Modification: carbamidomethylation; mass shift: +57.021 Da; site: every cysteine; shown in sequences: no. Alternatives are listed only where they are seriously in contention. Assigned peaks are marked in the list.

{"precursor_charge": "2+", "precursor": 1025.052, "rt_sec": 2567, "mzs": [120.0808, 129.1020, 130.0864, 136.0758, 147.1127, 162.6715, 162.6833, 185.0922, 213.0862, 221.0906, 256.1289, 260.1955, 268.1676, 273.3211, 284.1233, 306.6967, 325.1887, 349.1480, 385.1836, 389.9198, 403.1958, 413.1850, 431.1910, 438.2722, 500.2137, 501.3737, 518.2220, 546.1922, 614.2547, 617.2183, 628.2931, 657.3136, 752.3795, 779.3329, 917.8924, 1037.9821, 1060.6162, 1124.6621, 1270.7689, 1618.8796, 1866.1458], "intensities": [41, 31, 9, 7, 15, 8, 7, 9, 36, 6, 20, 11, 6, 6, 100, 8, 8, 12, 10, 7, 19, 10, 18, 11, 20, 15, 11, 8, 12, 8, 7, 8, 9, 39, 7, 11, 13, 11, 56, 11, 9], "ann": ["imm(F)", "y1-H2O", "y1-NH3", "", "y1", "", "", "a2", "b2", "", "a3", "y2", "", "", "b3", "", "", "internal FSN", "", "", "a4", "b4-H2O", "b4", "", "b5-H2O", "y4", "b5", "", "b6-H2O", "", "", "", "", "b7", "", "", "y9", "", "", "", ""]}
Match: (+26.02)-EGAFSNFPISEETIKLLK - probable
Modifications: an acetaldehyde adduct on the N-terminus | Theoretical neutral mass: 2048.0830 Da | Bond coverage: 9 of 17 | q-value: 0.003 | Precursor neutral mass: 2048.089 Da | Residues the ladder does not order: E1-G2, N6-F7, P8-I9, S10-I14, K15-L16

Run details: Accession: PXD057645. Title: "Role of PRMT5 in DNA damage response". The sample was sourced from Homo sapiens. Proteins were digested with trypsin. Note that the data were acquired on Orbitrap Exploris 240 with HCD fragmentation.